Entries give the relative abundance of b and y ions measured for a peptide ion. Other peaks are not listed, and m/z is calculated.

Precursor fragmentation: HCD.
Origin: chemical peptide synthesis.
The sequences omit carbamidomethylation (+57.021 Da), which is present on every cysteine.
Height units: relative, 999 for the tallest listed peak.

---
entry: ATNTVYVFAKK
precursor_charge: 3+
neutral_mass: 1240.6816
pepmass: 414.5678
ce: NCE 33
productMz: [147.113, 173.092, 247.160, 275.208, 287.135, 296.694, 346.245, 378.226, 388.183, 427.760, 478.284, 487.251, 493.313, 535.306, 592.382, 755.445, 854.513, 955.561]
I: [402, 278, 45, 491, 28, 15, 469, 77, 126, 28, 15, 33, 999, 16, 454, 859, 267, 98]
label: ["y1", "b2", "y4²⁺", "y2", "b3", "y5²⁺", "y3", "y6²⁺", "b4", "y7²⁺", "y8²⁺", "b5", "y4", "y9²⁺", "y5", "y6", "y7", "y8"]

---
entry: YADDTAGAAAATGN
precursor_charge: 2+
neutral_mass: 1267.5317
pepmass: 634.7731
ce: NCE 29
productMz: [133.061, 190.082, 235.108, 291.130, 362.167, 504.241, 637.246, 765.305, 836.342, 907.379]
I: [999, 923, 324, 950, 423, 341, 307, 323, 627, 541]
label: ["y1", "y2", "b2", "y3", "y4", "y6", "b6", "b8", "b9", "b10"]

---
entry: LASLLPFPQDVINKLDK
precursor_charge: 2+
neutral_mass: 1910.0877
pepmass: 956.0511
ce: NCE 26
productMz: [147.113, 185.128, 262.140, 272.160, 375.224, 385.245, 498.329, 503.319, 585.330, 595.381, 617.362, 658.864, 707.390, 730.446, 742.450, 763.932, 820.475, 825.485, 829.514, 839.503, 863.991, 882.998, 899.509, 944.541, 1072.600, 1082.588, 1169.652, 1181.656, 1294.741, 1316.721, 1408.783, 1413.774, 1526.858, 1649.963, 1764.990]
I: [19, 43, 46, 217, 44, 560, 286, 21, 169, 30, 53, 26, 463, 40, 46, 150, 19, 4, 50, 3, 65, 11, 10, 21, 11, 7, 255, 3, 5, 43, 3, 999, 52, 10, 4]
label: ["y1", "b2", "y2", "b3", "y3", "b4", "b5", "y4", "y10²⁺", "b6", "y5", "y11²⁺", "y12²⁺", "y6", "b7", "y13²⁺", "y14²⁺", "b15²⁺", "y7", "b8", "y15²⁺", "b16²⁺", "y16²⁺", "y8", "y9", "b10", "y10", "b11", "b12", "y11", "b13", "y12", "y13", "b15", "b16"]